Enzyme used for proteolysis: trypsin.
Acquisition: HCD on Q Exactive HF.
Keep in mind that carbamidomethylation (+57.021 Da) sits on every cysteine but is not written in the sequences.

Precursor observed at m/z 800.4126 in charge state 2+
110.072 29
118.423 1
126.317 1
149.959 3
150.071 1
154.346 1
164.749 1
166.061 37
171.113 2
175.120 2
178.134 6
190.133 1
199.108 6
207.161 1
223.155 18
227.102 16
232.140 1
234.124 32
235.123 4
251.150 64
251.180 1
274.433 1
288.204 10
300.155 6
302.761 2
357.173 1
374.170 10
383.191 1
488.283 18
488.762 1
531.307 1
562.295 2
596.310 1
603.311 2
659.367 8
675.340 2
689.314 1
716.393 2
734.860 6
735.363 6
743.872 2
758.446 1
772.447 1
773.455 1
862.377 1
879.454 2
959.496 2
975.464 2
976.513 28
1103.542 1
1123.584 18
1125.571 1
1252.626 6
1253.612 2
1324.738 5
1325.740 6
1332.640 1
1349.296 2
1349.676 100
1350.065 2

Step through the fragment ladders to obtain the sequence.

The precursor ion at m/z 800.4126 carries charge 2+, so its neutral mass is 1598.811 Da.

y ions read from the C-terminal end; the starting point is water plus a proton (19.018):
y1 175.120: +156.102 = R
y2 288.204: +113.084 = L/I
y4 488.283: +200.079 = possibly A + E
y5 603.311: +115.028 = D
y6 716.393: +113.082 = L/I
y7 879.454: +163.061 = Y
y8 976.513: +97.059 = P
y9 1123.584: +147.071 = F
y10 1252.626: +129.042 = E
y11 1349.676: +97.050 = P
Delta (MH+ - last y): 250.14 = possibly H + L/I

These singly charged ions give only part of the sequence: (250.14 Da)PEFPYLD(200.079 Da)LR. Each L may be isoleucine.

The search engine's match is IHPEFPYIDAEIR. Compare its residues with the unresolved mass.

IH weighs 250.143, for the gap of 250.14.
AE weighs 200.080, for the gap of 200.079.
The peptide's calculated mass is 1598.809 Da.

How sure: 99%
Peak assignments:
  175.120 y_1
  288.204 y_2
  488.283 y_4
  603.311 y_5
  716.393 y_6
  879.454 y_7
  976.513 y_8
  488.762 y_8++
  1123.584 y_9
  562.295 y_9++
  1252.626 y_10
  1349.676 y_11
  675.340 y_11++
  743.872 y_12++
  251.150 b_2
  959.496 y_8-NH3
  1332.640 y_11-NH3
  734.860 y_12-H2O++
  735.363 y_12-NH3++
  223.155 a_2
  199.108 int PE-CO
  227.102 int PE
  300.155 int IDA
  374.170 int PEF
  689.314 int PYIDAE
  110.072 imm(H)